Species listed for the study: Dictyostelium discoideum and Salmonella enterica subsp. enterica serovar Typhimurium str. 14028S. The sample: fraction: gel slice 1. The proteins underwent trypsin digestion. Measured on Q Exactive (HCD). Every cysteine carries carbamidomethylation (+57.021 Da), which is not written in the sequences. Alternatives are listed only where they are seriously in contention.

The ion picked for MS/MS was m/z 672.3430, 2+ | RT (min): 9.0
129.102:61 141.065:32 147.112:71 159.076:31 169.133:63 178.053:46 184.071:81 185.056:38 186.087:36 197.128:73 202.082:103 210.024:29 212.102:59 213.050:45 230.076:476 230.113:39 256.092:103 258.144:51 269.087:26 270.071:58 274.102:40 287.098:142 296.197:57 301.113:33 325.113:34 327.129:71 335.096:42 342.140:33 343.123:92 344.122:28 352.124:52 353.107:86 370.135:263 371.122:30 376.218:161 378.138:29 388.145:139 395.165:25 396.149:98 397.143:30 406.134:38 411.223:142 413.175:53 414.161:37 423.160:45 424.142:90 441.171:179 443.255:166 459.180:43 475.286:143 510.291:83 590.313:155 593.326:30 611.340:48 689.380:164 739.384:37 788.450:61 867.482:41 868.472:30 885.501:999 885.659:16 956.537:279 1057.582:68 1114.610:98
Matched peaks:
* 147.112 = y1 +K
* 376.218 = y3 +TQ
* 475.286 = y4 +V
* 590.313 = y5 +D
* 689.380 = y6 +V
* 788.450 = y7 +V
* 885.501 = y8 +P
* 443.255 = y8²⁺
* 956.537 = y9 +A
* 1057.582 = y10 +T
* 1114.610 = y11 +G
* 230.076 = b2 +ND
* 287.098 = b3 +G
* 388.145 = b4 +T
* 459.180 = b5 +A
* 129.102 = y1-H2O
* 258.144 = y2-NH3
* 868.472 = y8-NH3
* 213.050 = b2-NH3
* 269.087 = b3-H2O
* 270.071 = b3-NH3
* 370.135 = b4-H2O
* 371.122 = b4-NH3
* 441.171 = b5-H2O
* 202.082 = a2
* 141.065 = internal GT-H2O
* 159.076 = internal GT
* 169.133 = internal PV-CO
* 197.128 = internal PV
* 212.102 = internal TQ-H2O
* 230.113 = internal TQ
* 256.092 = internal DGT-H2O
* 274.102 = internal DGT
* 296.197 = internal PVV
* 411.223 = internal PVVD
* 510.291 = internal PVVDV
* 611.340 = internal PVVDVT
Rank 1: NDGTAPVVDVTQK (near certain)
Calculated mass: 1342.6729 Da
Error: -1.0 ppm
Intensity explained: 79%
Bonds covered: 10 of 12
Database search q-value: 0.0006
From protein: Large ribosomal subunit protein uL15 (rpl27a, P48160)
Protein positions: 94-106
Taxon: Dictyostelium discoideum
Neutral mass: 1342.671 Da